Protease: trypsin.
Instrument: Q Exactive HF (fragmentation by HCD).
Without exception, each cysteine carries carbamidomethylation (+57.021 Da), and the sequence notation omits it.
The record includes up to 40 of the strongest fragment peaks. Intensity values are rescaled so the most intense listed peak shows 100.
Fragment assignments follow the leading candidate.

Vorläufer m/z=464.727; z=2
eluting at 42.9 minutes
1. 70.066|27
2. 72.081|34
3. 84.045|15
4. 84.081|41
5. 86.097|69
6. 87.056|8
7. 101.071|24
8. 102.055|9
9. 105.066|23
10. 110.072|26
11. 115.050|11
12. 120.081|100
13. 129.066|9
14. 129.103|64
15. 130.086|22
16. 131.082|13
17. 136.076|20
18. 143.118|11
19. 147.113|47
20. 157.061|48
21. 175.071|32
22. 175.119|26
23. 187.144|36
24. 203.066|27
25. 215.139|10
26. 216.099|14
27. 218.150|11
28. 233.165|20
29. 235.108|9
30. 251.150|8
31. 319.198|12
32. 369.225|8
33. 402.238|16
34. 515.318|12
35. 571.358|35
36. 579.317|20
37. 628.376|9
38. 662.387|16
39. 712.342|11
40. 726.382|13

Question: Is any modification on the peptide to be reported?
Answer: Yes, the following: oxidation on M5.

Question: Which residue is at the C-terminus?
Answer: That is lysine (K).

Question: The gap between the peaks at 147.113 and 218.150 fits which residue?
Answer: gap=71.037; residue=alanine (A); residue mass=71.037

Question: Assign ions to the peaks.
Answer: immonium K-NH3 = 84.081; immonium L/I = 86.097; immonium F = 120.081; y1-H2O = 129.103; y1-NH3 = 130.086; y1 = 147.113; a2 = 175.071; b2 = 203.066; y2 = 218.150; y3 = 319.198; y4-CH4SO = 402.238; y5-CH4SO = 515.318; y5 = 579.317; y6-CH4SO = 662.387; y6 = 726.382

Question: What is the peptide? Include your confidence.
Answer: SDFIM(+15.99)TAK - 99%

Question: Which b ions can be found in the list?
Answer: b2.

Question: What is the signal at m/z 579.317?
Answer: m/z 579.317 is identified as y5, representing the last 5 residues (IMTAK), charge 1+.

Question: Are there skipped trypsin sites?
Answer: None.

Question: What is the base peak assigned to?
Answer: The peak at m/z 120.081 is the ion immonium F, which here means the immonium ion of phenylalanine.